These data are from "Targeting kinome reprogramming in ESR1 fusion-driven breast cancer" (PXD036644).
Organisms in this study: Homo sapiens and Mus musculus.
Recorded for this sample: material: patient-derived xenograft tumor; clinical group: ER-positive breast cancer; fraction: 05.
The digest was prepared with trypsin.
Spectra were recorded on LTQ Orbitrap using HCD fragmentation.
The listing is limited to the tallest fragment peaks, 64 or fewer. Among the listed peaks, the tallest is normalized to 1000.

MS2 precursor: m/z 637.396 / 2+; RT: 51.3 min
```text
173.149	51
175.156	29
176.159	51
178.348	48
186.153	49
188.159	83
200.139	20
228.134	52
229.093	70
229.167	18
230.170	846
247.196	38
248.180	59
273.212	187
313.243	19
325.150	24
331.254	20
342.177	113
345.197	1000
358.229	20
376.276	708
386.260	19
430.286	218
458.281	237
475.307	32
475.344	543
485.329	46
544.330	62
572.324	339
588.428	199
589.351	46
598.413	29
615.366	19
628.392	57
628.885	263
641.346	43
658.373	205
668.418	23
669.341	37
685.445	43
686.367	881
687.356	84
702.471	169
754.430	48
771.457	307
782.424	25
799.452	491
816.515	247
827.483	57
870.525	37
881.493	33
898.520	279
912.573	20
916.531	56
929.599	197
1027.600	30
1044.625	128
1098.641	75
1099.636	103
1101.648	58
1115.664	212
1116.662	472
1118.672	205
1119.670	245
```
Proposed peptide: [TMT6plex]-DINNIVK[TMT6plex]
How sure: low, 50%
Close rivals: [TMT6plex]-DLNNIVK[TMT6plex] - low, 50%
Precursor neutral mass: 1272.777 Da
Assigned peaks, assuming the first:
376.276 → y1 +K[TMT6plex]
475.344 → y2 +V
588.428 → y3 +I
702.471 → y4 +N
816.515 → y5 +N
929.599 → y6 +I
345.197 → b1 +[TMT6plex]-D
458.281 → b2 +I
572.324 → b3 +N
686.367 → b4 +N
799.452 → b5 +I
898.520 → b6 +V
685.445 → y4-NH3
912.573 → y6-NH3
669.341 → b4-NH3
782.424 → b5-NH3
881.493 → b6-NH3
430.286 → a2
544.330 → a3
658.373 → a4
771.457 → a5
870.525 → a6
628.392 → precursor-H2O++
628.885 → precursor-NH3++
200.139 → internal IN-CO
228.134 → internal IN
229.093 → internal NN
342.177 → internal INN
230.170 → cleaved tag